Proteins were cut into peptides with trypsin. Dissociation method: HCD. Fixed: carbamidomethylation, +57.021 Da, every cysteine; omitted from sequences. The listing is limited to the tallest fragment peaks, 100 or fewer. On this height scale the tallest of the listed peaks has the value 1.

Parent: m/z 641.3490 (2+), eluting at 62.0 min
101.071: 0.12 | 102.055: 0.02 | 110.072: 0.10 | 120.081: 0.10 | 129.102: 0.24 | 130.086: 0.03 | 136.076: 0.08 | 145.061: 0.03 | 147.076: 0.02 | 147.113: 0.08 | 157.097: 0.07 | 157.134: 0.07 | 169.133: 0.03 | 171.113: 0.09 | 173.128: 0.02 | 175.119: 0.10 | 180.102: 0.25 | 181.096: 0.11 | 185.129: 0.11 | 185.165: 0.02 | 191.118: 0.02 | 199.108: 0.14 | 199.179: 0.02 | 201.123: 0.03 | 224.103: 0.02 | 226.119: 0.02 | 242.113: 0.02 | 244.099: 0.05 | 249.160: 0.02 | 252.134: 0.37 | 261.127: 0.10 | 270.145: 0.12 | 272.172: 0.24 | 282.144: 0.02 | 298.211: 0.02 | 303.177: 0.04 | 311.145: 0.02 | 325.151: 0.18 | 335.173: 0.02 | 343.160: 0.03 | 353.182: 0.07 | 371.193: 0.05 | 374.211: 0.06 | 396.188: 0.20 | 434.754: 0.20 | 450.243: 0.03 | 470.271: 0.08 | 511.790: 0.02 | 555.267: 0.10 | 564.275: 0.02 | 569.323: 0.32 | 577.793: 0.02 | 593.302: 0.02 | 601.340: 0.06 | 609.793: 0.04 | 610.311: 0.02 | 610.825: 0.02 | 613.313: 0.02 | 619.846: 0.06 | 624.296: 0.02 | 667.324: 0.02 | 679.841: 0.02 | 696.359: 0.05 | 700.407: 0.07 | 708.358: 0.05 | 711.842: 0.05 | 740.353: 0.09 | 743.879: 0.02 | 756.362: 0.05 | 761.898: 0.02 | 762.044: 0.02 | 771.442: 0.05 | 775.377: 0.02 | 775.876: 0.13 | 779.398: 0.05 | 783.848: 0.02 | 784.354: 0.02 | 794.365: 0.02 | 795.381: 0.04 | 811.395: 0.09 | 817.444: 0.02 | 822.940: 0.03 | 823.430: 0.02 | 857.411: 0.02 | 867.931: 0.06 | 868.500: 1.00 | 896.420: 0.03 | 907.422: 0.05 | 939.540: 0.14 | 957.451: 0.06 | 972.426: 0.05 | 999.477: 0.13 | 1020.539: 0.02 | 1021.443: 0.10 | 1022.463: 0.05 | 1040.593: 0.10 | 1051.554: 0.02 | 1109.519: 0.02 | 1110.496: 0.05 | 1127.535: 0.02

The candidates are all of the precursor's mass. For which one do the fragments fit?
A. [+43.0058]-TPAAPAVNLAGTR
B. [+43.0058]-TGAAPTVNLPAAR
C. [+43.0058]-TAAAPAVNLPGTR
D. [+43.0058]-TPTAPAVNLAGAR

Candidate D, [+43.0058]-TPTAPAVNLAGAR. How many b and y ions does each candidate match? 5 for A, 3 for B, 3 for C and 15 for D.

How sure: 99%
Ions assigned: b1+ = 145.061; y1+ = 175.119; b2-H2O+ = 224.103; b2+ = 242.113; internal-PTA-H2O = 252.134; internal-PTA = 270.145; y3+ = 303.177; b3-H2O+ = 325.151; b3+ = 343.160; y4+ = 374.211; b4-H2O+ = 396.188; y9++ = 434.754; y10++ = 470.271; y11-H2O++ = 511.790; b6-H2O+ = 564.275; y12++ = 569.323; y6+ = 601.340; y7+ = 700.407; y8+ = 771.442; y9+ = 868.500; y10+ = 939.540; y11+ = 1040.593